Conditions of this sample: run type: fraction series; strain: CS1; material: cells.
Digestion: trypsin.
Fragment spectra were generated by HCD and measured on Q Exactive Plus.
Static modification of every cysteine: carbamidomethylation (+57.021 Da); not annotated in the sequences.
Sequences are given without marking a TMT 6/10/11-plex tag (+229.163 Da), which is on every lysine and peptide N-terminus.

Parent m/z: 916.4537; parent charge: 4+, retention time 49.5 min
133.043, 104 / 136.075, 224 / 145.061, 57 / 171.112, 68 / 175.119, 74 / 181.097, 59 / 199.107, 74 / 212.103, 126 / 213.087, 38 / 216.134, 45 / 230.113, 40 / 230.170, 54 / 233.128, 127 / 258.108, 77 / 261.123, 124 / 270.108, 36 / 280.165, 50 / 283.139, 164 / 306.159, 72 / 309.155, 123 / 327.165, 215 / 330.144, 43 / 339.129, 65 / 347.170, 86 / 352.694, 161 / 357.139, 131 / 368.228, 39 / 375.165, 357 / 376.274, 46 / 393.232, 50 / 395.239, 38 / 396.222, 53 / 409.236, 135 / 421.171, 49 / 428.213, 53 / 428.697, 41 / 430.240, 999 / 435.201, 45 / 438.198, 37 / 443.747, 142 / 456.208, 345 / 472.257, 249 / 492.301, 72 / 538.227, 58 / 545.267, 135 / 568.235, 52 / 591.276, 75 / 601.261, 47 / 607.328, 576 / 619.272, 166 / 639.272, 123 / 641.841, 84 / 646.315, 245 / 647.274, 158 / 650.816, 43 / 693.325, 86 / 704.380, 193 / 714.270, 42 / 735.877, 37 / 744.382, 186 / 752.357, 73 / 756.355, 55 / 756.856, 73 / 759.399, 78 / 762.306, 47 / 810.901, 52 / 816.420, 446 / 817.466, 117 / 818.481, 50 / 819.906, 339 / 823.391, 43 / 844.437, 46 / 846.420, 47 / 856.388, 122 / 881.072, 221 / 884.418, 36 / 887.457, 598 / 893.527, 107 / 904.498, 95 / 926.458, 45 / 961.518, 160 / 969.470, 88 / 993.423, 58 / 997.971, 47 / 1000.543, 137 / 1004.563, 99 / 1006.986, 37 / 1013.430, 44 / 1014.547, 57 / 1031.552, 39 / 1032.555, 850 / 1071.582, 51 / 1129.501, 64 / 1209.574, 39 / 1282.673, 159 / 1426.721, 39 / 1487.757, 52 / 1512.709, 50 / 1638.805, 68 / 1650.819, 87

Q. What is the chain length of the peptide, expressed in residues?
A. Length: 33 residues.

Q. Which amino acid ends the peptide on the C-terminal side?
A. R, that is, arginine.

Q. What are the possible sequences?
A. YVDPLSGAPTQEYPYNPN[Deamidated]GSPNAIAGLTDPTGR
How sure: probable, 95%

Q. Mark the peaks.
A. {"y1": 175.119, "y4": 430.240, "y5": 545.267, "y6": 646.315, "y7": 759.399, "y8": 816.420, "y9": 887.457, "y10": 1000.543, "y11": 1071.582, "y13": 1282.673, "y13^2+": 641.841, "y15": 1426.721, "y17": 1638.805, "y17^2+": 819.906, "y20^2+": 1006.986, "b1": 393.232, "b2": 492.301, "b3": 607.328, "b4": 704.380, "b5": 817.466, "b6": 904.498, "b7": 961.518, "b8": 1032.555, "b12": 1487.757, "b13": 1650.819, "y17-H2O^2+": 810.901, "b8-H2O": 1014.547, "a8": 1004.563, "int. SG": 145.061, "int. GL": 171.112, "int. PT-H2O": 181.097, "int. PT": 199.107, "int. NP": 212.103, "int. DP": 213.087, "int. TQ": 230.113, "int. YP-CO": 233.128, "int. QE": 258.108, "int. YP": 261.123, "int. PN[Deamidated]G": 270.108, "int. PNA": 283.139, "int. PTQ-H2O": 309.155, "int. PTQ": 327.165, "int. PN[Deamidated]GS": 357.139, "int. PYN": 375.165, "int. PNAI": 396.222, "int. QEY": 421.171, "int. PTQE": 456.208, "int. YPYN": 538.227, "int. PN[Deamidated]GSPN": 568.235, "int. PTQEY": 619.272, "immonium Y": 136.075, "cleaved tag": 230.170}

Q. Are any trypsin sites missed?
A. Zero missed sites.

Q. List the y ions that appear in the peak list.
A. y1, y4, y5, y6, y7, y8, y9, y10, y11, y13, y15, y17 and y20.

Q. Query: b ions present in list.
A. b1, b2, b3, b4, b5, b6, b7, b8, b12 and b13.